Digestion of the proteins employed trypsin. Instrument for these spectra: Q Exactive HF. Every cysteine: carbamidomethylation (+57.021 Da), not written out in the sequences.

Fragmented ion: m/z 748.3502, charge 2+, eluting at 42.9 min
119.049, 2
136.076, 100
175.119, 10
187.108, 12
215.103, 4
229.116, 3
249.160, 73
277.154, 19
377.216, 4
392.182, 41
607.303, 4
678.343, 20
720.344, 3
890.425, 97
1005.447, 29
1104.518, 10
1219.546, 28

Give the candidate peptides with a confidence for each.
YLDVDPDATETTR, very high, 99%

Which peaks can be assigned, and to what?
m/z 136.08: imm(Y)
m/z 890.43: y8
m/z 249.16: a2
m/z 392.18: b3
m/z 1005.45: y9
m/z 1219.55: y11
m/z 678.34: y6
m/z 277.15: b2
m/z 187.11: internal DV-CO
m/z 175.12: y1
m/z 1104.52: y10
m/z 215.10: internal DV
m/z 377.22: y3
m/z 607.30: y5
m/z 229.12: internal LD

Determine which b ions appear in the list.
b2 and b3.

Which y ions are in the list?
y1, y3, y5, y6, y8, y9, y10 and y11.

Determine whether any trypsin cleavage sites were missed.
Zero missed sites.